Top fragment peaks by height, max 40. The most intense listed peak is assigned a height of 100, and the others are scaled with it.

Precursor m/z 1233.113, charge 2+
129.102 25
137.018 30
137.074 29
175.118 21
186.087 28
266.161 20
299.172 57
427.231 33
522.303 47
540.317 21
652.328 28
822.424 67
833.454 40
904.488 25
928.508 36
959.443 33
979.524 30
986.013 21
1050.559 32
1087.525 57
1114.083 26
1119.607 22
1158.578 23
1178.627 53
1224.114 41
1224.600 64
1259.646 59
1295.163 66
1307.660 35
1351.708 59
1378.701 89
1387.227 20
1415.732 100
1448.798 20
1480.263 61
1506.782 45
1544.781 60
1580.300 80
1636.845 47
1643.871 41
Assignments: 175.118 is y1 +R; 979.524 is y9; 1050.559 is y10 +A; 1178.627 is y11 +Q; 1307.660 is y12 +E; 1378.701 is y13 +A; 1506.782 is y14 +K; 1643.871 is y15 +H; 822.424 is y15²⁺; 928.508 is y17²⁺ +LV; 986.013 is y18²⁺ +D; 959.443 is b8; 1087.525 is b9 +K; 1158.578 is b10 +A; 904.488 is y8-H2O; 1224.114 is parent-H2O²⁺; 1224.600 is parent-NH3²⁺; 266.161 is int HK
Peptide call: SFMEDLVHKAEQAGYAETLLGR [probable]
Calculated monoisotopic mass: 2464.2057 Da | Bond coverage: 10 of 21 | Neutral mass: 2464.211 Da
Further peaks fit a co-eluting peptide: NALQLAEEGALAYQSSFDLTKTEVSKAPVDSFIR/3 at m/z 1233.64, with 186.087 is b2; 299.172 is b3; 427.231 is b4; 522.303 is y4; 540.317 is b5; 833.454 is y7

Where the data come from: This sample is of Akkermansia muciniphila ATCC BAA-835 origin. Sample conditions: strain: MucT (ATCC BAA-835); material: cells; medium: basal medium; treatment: vehicle control; time: 21 h. Digestion enzyme: trypsin. Measured on Orbitrap Exploris 480 (HCD).